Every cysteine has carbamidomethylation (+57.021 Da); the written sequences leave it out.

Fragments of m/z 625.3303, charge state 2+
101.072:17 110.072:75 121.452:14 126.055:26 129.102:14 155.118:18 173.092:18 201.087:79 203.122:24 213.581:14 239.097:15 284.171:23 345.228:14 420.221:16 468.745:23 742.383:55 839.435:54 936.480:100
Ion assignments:
345.228 y3
742.383 y7
839.435 y8
420.221 y8 2+
936.480 y9
468.745 y9 2+
201.087 b2
173.092 a2
Peptide matches: {"AEIPPPNADVAR": "strong, 90%"}
Chemical formula: C54H88N16O18; Precursor mass error: -0.2 ppm; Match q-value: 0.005; Cleavage: one end was not made by the enzyme

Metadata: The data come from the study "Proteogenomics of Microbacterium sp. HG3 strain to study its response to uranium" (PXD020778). Sample from Microbacterium sp. Sample conditions: strain: HG3. Proteins were cut into peptides with trypsin. Instrument: Q Exactive HF.